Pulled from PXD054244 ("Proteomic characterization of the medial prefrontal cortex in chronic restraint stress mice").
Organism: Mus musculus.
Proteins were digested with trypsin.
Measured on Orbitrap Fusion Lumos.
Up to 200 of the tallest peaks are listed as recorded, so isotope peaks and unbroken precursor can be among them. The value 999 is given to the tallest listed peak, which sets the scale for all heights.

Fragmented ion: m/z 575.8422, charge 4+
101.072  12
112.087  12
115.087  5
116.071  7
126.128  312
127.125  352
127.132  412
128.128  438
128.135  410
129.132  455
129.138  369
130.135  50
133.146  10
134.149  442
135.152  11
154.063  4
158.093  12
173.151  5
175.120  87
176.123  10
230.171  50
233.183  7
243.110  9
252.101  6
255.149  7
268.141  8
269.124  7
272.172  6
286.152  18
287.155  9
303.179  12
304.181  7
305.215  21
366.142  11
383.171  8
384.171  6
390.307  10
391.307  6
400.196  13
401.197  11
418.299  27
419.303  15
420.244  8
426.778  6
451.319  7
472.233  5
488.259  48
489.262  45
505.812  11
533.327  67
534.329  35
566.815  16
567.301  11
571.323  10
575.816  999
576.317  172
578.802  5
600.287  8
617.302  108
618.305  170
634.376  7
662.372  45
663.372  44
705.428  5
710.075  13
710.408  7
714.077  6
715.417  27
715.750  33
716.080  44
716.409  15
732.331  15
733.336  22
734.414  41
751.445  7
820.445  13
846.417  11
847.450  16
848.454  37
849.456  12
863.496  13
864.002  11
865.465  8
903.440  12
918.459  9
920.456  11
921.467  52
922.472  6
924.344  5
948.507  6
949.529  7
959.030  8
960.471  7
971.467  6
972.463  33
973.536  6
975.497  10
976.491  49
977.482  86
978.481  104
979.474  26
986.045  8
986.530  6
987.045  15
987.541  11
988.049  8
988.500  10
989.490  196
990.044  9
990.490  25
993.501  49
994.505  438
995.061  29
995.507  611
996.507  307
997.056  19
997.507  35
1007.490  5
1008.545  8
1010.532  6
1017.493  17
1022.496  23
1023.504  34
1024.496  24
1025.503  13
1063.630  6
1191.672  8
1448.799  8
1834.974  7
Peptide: [TMTpro]-DK[TMTpro]GTVQTEEK[TMTpro]PR, 90%
Monoisotopic mass: 2299.3317 Da
Precursor error: +3.5 ppm
Intensity explained: 43%
Bonds covered: 7 of 11
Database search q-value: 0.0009
Species: Mus musculus
Precursor neutral mass: 2299.340 Da
Stretches of unproven order: G3-T4, Q6-E8, E9-K10
Annotation: 175.120 (y1), 272.172 (y2), 1191.672 (y7), 1448.799 (y10), 420.244 (b1), 426.778 (b2++), 505.812 (b4++), 734.414 (b8++), 158.093 (y1-NH3), 255.149 (y2-NH3), 101.072 (immonium Q), 112.087 (immonium R-NH3), 305.215 (intact tag), 126.128 (reporter ion), 127.125 (reporter ion), 127.132 (reporter ion), 128.128 (reporter ion), 128.135 (reporter ion), 129.132 (reporter ion), 129.138 (reporter ion), 130.135 (reporter ion), 133.146 (reporter ion), 134.149 (reporter ion), 135.152 (reporter ion), 176.123 (y1 M+1)
Probably co-isolated: [TMTpro]-IDEANQR [z=2] - 303.179 (y2), 488.259 (y4), 533.327 (b2), 617.302 (y5), 662.372 (b3), 732.331 (y6), 847.450 (b5)